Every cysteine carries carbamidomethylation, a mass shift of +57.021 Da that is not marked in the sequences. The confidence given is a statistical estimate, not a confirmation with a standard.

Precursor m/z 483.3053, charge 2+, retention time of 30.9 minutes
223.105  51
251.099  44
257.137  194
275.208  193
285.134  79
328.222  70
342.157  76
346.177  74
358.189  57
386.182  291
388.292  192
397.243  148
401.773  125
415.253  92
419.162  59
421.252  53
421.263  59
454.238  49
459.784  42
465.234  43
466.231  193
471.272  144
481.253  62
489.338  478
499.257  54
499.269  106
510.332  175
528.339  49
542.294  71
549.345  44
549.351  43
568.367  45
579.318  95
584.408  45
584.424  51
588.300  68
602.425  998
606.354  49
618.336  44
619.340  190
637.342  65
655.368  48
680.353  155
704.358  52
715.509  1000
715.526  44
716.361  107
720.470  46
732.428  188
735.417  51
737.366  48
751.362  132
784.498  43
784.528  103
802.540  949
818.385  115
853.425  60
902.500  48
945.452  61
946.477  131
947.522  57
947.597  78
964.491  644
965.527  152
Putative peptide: YSILTIKK
Assignment confidence: 99%
Mods: none
Precursor error: +0.3 ppm
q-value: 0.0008
Measured neutral mass: 964.596 Da
Stretches of unproven order: none
Ions assigned: 223.105 (a2) | 275.208 (y2) | 328.222 (internal-ILT) | 346.177 (b3-H2O) | 388.292 (y3) | 401.773 (y7 2+) | 415.253 (internal-SILT) | 489.338 (y4) | 584.408 (y5-H2O) | 602.425 (y5) | 715.509 (y6) | 784.528 (y7-H2O) | 802.540 (y7)

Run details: Sample organism: Chryseobacterium nematophagum. The sample: material: culture supernatant (secreted proteins); time: overnight culture; extract: TCA precipitation. Protein cleavage by trypsin. Acquisition instrument: timsTOF HT.